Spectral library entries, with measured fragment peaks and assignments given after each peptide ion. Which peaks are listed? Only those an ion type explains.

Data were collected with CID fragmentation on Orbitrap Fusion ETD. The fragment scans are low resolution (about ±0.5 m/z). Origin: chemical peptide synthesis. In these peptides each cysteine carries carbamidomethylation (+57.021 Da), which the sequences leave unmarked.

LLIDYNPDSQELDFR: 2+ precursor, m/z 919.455
322.1 116 y2
437.3 103 y3 or b4-H2O
455.3 70 b4
505.3 94 y8++
550.2 52 y4
618.4 92 b5
679.4 89 y5
714.4 48 b6-H2O
715.4 172 b6-NH3
716.4 71 b6-NH3 M+1
732.4 264 b6
733.4 94 b6 M+1
806.6 322 y13++
829.5 46 b7
894.5 92 y7
895.4 63 y7 M+1
910.7 346 parent-H2O++
1009.5 50 y8
1088.6 55 y9-H2O
1106.5 999 y9
1107.5 638 y9 M+1
1220.5 372 y10
1221.5 241 y10 M+1
1383.6 145 y11
1401.7 75 b12
1402.7 54 b12 M+1
1498.6 132 y12
1499.6 145 b13-NH3
1516.7 90 b13
1517.6 63 b13 M+1
1663.9 54 b14
1664.8 51 b14 M+1
Estimated probability: 99%

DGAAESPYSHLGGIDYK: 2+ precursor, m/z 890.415
310.2 223 y2
652.4 209 y6
733.4 999 y13++
765.4 151 y7
769.1 181 y14++
804.4 160 y15++
817.5 252 b16++
833.0 515 y16++
878.4 222 b9
881.2 870 parent-H2O++
989.5 167 y9
1128.5 238 b11
1249.6 549 y11
1250.7 193 y11 M+1
1336.6 334 y12
1355.6 175 b14
1470.6 398 b15
1471.6 148 b15 M+1
Estimated probability: 99%

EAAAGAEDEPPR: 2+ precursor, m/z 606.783
343.1 62 b4
369.2 150 y3
498.3 54 y4
595.3 143 y5-H2O
598.1 999 parent-H2O++
742.3 54 y6
844.3 71 b9
845.5 47 b9 M+1
853.4 47 y8-NH3
870.4 77 y8
Estimated probability: 90%

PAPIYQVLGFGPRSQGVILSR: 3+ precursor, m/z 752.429
557.0 31 y10++
585.5 60 y11++
658.8 22 y12++
687.5 98 y13++
696.7 999 y19+++
720.3 53 y20+++
793.6 57 y15++
857.7 88 y16++
939.3 199 y17++
995.8 39 y18++
1044.4 388 y19++
1079.8 26 y20++
Estimated probability: 99%

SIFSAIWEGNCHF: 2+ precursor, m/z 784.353
488.3 280 b5-H2O
506.3 170 b5
577.3 225 y4
601.3 333 b6-H2O
619.4 357 b6
634.3 571 y5
635.3 233 y5 M+1
684.4 437 y11++
763.3 488 y6
764.3 156 y6 M+1
775.2 702 parent-H2O++
916.4 201 b8-H2O
917.6 138 b8-H2O M+1
934.5 279 b8
949.4 999 y7
950.3 280 y7 M+1
991.4 183 b9
1062.4 509 y8
1063.4 200 y8 M+1
1133.5 134 y9
Estimated probability: 99%